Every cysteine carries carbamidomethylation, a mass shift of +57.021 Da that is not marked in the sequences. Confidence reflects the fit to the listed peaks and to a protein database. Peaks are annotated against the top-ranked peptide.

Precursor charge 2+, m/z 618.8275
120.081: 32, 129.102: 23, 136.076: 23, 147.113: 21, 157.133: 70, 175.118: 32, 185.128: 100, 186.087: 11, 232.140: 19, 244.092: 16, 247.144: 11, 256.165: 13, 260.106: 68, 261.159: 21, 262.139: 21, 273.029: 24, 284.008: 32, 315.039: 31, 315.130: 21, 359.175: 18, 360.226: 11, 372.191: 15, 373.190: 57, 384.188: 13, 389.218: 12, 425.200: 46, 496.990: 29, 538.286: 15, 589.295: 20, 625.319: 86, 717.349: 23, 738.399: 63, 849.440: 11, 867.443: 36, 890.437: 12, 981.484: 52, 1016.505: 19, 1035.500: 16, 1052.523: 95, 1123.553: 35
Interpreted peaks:
- y1, 147.11
- y2, 262.14
- y3, 425.20
- y4, 538.29
- y5, 625.32
- y6, 738.40
- y7, 867.44
- y8, 981.48
- y9, 1052.52
- y10, 1123.55
- b2, 185.13
- b3, 256.17
- y1-H2O, 129.10
- y7-H2O, 849.44
- y9-NH3, 1035.50
- a2, 157.13
- internal AN, 186.09
- internal NE, 244.09
- internal ANE, 315.13
- imm Y, 136.08
Match: LAANEISIYDK - very strong, 99%
Mods: none
Theoretical neutral mass: 1235.6398 Da
Mass error: +0.5 ppm
Explained intensity: 61%
Backbone bonds with an ion: 10 of 10
Observed mass: 1235.640 Da
Order taken from the database: none

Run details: The sample derives from Homo sapiens. Fragmentation | HCD.